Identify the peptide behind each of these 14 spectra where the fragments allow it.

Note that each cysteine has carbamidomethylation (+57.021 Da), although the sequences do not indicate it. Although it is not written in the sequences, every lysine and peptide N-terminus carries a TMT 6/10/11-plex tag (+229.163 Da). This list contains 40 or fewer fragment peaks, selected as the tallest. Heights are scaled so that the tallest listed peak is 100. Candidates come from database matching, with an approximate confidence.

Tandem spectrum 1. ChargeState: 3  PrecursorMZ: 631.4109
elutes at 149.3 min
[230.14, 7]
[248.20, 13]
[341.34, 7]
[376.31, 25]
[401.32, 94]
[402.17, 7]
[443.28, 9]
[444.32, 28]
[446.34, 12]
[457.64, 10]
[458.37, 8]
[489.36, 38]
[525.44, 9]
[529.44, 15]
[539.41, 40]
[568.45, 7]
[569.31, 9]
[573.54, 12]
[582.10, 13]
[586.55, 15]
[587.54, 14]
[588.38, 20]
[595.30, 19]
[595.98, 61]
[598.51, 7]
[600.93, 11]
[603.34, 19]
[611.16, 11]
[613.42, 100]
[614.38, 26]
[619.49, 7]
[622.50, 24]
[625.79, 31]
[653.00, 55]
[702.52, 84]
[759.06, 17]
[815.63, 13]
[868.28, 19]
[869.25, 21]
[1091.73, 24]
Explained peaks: 376.31 y1, 489.36 y2, 588.38 y3, 702.52 y4, 815.63 y5, 1091.73 y7, 401.32 b3²⁺, 539.41 b5²⁺, 595.98 b6²⁺, 653.00 b7²⁺, 759.06 b9²⁺, 625.79 p-H2O³⁺
Ranking: {"KVDIYLNVLK": "almost certain"}

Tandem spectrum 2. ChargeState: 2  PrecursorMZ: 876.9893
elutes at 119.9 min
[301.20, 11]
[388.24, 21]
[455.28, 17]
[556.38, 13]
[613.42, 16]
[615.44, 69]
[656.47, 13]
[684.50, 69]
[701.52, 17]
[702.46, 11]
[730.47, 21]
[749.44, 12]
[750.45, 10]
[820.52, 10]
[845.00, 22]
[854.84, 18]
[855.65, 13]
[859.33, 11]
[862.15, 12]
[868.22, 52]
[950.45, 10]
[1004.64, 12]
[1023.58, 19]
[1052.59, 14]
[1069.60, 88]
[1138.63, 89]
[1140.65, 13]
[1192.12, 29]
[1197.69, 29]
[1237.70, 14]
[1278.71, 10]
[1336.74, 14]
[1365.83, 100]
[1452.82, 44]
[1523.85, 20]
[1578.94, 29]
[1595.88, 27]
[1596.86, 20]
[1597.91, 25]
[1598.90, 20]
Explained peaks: 615.44 y5, 730.47 y6, 1069.60 y9, 1140.65 y10, 1197.69 y11, 1365.83 y13, 1452.82 y14, 301.20 b1, 388.24 b2, 556.38 b4, 613.42 b5, 684.50 b6, 1023.58 b9, 1138.63 b10, 1237.70 b11, 1336.74 b12, 1578.94 b14, 1052.59 y9-NH3, 656.47 a6, 868.22 p-H2O²⁺
Ranking: {"ASPAGAPLEDVVIER": "almost certain"}

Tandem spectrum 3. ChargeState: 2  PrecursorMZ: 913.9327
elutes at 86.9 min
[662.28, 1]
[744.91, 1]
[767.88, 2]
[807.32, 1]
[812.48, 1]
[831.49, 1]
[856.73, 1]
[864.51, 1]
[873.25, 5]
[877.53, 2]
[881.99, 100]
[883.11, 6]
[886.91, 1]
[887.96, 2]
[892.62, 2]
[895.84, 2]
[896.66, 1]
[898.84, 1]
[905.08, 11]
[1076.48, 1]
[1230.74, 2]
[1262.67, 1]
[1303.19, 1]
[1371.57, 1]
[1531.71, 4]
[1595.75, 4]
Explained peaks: 1595.75 b13, 905.08 p-H2O²⁺
Ranking: {"M[Oxidation]STGECLGNVVSDGR": "about even"}

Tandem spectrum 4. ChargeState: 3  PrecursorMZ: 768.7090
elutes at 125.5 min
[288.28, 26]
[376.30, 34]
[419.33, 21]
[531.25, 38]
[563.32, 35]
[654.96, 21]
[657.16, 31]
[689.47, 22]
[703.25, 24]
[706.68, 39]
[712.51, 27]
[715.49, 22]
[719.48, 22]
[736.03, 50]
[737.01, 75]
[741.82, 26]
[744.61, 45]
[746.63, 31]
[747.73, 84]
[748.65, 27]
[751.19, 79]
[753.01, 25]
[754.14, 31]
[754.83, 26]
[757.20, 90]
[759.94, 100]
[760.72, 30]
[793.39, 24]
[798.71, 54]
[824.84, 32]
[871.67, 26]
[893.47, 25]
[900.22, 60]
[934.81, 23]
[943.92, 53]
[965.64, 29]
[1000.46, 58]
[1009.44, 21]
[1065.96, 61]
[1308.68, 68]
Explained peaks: 288.28 y2, 419.33 y3, 563.32 y5, 893.47 y8, 657.16 b8²⁺, 706.68 b9²⁺, 757.20 b10²⁺, 871.67 b12²⁺, 900.22 b13²⁺, 943.92 b14²⁺, 1009.44 b15²⁺, 1065.96 b16²⁺, 719.48 a4
Ranking: {"EQM[Oxidation]IYWTDVTTQGSMIR": "highly likely"}

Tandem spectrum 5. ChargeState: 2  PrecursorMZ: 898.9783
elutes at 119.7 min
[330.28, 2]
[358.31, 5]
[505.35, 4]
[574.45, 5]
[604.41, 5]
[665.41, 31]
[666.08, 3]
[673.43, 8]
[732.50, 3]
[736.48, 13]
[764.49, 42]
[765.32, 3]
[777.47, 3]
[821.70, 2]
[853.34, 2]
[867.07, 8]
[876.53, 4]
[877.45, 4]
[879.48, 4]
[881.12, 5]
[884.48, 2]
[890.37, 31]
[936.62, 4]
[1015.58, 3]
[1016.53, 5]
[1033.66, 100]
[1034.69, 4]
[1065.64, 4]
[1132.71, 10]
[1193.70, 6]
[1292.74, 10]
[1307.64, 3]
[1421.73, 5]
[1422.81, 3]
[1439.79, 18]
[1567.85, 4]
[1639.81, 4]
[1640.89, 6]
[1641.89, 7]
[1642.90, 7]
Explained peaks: 604.41 y3, 732.50 y4, 879.48 y5, 936.62 y6, 1033.66 y7, 1132.71 y8, 1292.74 y9, 1439.79 y10, 505.35 b2, 665.41 b3, 764.49 b4, 1065.64 b7, 1193.70 b8, 1307.64 b9, 1421.73 b10, 1015.58 y7-H2O, 1016.53 y7-NH3, 330.28 a1, 736.48 a4, 890.37 p-H2O²⁺, 765.32 b4 isotope, 1034.69 y7 isotope
Ranking: {"QFCVPGFQNNK": "almost certain"}

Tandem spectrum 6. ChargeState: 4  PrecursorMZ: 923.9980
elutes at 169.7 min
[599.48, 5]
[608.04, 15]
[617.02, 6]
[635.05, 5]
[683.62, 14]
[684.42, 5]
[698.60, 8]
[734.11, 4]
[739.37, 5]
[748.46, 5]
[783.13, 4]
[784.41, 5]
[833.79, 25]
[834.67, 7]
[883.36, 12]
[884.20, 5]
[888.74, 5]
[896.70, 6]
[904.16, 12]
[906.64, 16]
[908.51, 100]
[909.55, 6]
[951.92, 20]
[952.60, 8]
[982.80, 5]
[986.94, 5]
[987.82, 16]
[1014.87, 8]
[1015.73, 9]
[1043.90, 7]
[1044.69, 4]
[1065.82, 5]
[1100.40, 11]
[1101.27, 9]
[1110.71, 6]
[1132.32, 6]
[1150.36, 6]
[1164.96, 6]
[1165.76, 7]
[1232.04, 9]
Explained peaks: 599.48 y8²⁺, 683.62 y10²⁺, 783.13 y12²⁺, 833.79 y13²⁺, 883.36 y14²⁺, 951.92 y15²⁺, 784.41 b6, 1014.87 b17²⁺
Ranking: {"APSAEVEM[Oxidation]TAYVILAHVTAQPAPNPEDLKR": "highly likely"}

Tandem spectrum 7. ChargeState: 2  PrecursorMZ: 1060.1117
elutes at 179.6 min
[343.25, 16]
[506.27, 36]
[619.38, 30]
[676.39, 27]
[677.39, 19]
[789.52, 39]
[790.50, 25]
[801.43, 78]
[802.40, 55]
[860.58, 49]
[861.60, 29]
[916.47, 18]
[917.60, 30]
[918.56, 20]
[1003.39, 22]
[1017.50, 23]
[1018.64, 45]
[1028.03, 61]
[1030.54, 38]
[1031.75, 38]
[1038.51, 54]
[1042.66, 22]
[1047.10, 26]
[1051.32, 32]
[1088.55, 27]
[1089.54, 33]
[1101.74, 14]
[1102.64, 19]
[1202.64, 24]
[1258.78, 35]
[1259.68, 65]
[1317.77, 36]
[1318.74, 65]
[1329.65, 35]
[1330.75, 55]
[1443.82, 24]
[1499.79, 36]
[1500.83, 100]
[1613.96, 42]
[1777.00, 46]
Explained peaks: 801.43 y7, 916.47 y8, 1017.50 y9, 1088.55 y10, 1258.78 y12, 1329.65 y13, 1499.79 y15, 343.25 b1, 506.27 b2, 619.38 b3, 676.39 b4, 789.52 b5, 860.58 b6, 917.60 b7, 1030.54 b8, 1101.74 b9, 1202.64 b10, 1317.77 b11, 790.50 b5 isotope, 861.60 b6 isotope, 918.56 b7 isotope
Ranking: {"LYIGLAGLATDVQTVAQR as its M+1 isotope": "highly likely", "LKCGERDELSPK": "less likely"}
Another sequence also explains some of the peaks.

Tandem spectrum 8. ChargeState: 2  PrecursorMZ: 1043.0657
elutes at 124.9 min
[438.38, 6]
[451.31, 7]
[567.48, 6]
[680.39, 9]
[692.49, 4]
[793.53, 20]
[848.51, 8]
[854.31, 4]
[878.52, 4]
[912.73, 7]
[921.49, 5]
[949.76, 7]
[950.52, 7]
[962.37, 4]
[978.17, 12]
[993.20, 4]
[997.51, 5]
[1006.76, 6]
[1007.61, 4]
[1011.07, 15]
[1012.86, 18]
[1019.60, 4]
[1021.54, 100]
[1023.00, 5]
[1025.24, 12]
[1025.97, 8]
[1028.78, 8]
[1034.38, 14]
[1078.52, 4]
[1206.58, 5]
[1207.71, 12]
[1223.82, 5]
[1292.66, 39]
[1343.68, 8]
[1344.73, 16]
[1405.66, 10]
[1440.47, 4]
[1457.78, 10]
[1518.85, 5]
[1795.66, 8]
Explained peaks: 854.31 y5, 1292.66 y9, 1405.66 y10, 1518.85 y11, 438.38 b2, 567.48 b3, 680.39 b4, 793.53 b5, 1019.60 b7, 1034.38 p-H2O²⁺
Ranking: {"AHEILPELVCCSAK": "highly likely"}

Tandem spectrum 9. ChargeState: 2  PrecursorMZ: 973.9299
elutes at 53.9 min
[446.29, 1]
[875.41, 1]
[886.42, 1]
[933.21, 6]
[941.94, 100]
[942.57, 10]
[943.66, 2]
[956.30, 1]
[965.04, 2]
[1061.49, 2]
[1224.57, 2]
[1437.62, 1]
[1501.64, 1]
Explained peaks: 886.42 y7, 1501.64 y14, 446.29 b2, 875.41 b8, 1061.49 b9, 1224.57 b10, 965.04 p-H2O²⁺
Ranking: {"SEGGSGGNWYAM[Oxidation]ENSR": "highly likely"}

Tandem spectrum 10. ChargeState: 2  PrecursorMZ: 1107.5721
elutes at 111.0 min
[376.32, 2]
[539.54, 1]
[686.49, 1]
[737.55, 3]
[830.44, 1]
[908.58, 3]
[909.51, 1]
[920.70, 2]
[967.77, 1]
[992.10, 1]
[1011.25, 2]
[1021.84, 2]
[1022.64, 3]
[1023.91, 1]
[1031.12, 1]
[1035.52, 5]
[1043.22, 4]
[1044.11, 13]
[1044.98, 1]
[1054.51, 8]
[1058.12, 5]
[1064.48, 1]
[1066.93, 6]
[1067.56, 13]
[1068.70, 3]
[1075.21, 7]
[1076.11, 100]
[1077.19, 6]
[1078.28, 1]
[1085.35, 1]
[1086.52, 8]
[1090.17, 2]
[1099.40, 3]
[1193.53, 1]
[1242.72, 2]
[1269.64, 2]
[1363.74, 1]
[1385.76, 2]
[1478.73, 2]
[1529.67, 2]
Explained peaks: 376.32 y1, 737.55 y4, 908.58 y6, 909.51 y6 isotope
Ranking: {"M[Oxidation]TNGAMNVEIGNPTYK": "about even", "MTNGAM[Oxidation]NVEIGNPTYK": "less likely"}
These differ only in where the modification sits.

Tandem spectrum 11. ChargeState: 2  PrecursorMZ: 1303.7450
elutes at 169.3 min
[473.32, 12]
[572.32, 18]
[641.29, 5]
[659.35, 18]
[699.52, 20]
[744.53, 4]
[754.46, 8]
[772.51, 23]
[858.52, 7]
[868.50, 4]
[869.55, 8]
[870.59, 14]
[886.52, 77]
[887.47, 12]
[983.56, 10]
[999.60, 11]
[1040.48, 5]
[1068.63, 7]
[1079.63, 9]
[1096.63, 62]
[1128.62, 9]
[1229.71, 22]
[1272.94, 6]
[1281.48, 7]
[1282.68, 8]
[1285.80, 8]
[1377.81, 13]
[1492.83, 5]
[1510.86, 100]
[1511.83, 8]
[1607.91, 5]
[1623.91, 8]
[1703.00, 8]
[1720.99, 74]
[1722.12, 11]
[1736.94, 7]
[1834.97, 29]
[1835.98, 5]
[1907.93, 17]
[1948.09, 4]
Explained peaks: 699.52 y4, 870.59 y6, 999.60 y7, 1128.62 y8, 1229.71 y9, 1510.86 y12, 1623.91 y13, 1720.99 y14, 1834.97 y15, 1948.09 y16, 473.32 b2, 572.32 b3, 659.35 b4, 772.51 b5, 886.52 b6, 983.56 b7, 1096.63 b8, 1377.81 b11, 1607.91 b13, 1736.94 b14, 1907.93 b16, 1282.68 y10-H2O, 1492.83 y12-H2O, 1703.00 y14-H2O, 641.29 b4-H2O, 754.46 b5-H2O, 868.50 b6-H2O, 869.55 b6-NH3, 1079.63 b8-NH3, 744.53 a5, 858.52 a6, 1068.63 a8, 887.47 b6 isotope, 1511.83 y12 isotope, 1722.12 y14 isotope, 1835.98 y15 isotope
Ranking: {"NEVSLNPLPLATEEGNPLLK": "almost certain"}

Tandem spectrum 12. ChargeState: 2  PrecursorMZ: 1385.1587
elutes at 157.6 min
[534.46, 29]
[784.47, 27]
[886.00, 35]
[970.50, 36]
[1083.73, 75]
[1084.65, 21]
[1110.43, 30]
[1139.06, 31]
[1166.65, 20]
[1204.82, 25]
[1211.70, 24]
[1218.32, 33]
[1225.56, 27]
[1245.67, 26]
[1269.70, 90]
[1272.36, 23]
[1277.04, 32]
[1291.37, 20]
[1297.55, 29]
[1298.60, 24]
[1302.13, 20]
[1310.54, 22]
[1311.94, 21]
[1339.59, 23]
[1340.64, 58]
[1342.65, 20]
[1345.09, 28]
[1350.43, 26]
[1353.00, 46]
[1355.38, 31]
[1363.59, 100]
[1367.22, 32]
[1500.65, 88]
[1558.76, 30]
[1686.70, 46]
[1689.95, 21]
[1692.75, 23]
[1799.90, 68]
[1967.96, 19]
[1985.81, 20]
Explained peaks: 534.46 y3, 1110.43 y7, 1211.70 y8, 1340.64 y9, 1500.65 y10, 1686.70 y11, 1799.90 y12, 1985.81 y13, 784.47 b5, 970.50 b6, 1083.73 b7, 1269.70 b8, 1558.76 b10, 1967.96 y13-H2O, 1084.65 b7 isotope
Ranking: {"SLPQEWLWCETWCDDASK": "highly likely"}

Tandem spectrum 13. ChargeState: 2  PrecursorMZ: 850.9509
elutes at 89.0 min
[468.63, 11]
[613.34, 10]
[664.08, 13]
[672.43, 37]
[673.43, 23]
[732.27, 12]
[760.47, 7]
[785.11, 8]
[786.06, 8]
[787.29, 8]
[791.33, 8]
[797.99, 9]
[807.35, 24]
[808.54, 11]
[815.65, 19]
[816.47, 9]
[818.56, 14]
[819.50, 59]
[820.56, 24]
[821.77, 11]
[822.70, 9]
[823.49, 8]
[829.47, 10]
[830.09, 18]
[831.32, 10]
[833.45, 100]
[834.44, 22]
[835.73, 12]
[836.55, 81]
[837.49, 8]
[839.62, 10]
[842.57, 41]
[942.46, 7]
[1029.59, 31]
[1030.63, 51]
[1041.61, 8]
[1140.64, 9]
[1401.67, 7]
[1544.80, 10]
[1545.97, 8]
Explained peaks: 732.27 y6, 942.46 y8, 1029.59 y9, 672.43 b5
Ranking: {"AGAQDSPLAVQVCR": "about even"}

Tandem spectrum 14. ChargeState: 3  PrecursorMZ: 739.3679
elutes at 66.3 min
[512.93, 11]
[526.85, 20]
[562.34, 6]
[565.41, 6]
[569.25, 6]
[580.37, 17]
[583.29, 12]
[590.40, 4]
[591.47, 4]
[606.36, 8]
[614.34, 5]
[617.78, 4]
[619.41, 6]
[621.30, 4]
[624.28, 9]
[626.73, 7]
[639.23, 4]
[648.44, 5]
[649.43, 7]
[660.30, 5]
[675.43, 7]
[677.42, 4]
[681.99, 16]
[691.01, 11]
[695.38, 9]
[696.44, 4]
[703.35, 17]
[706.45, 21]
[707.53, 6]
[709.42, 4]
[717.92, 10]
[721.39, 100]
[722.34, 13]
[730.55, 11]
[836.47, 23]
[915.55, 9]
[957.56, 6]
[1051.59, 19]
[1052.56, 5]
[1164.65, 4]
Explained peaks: 836.47 y7, 1051.59 y9, 1164.65 y10, 614.34 b3, 915.55 b6, 691.01 b10²⁺, 957.56 b15²⁺, 721.39 y6-H2O, 695.38 b4-H2O, 681.99 b10-H2O²⁺, 730.55 b11-H2O²⁺, 722.34 y6-H2O isotope
Ranking: {"QQQVSDHISQPYGSEQR": "highly likely"}

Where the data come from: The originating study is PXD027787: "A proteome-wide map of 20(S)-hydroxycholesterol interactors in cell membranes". Sample source (organism): Mus musculus. Recorded for this sample: strain: NIH3T3; material: cell lysate; extract: biotinylated 20(S)-hydroxycholesterol probe pulldown; method: TMT6plex labelling, real-time search. Protein cleavage by trypsin. Fragmentation: CID. MS2 resolution: low (0.5 m/z tolerance).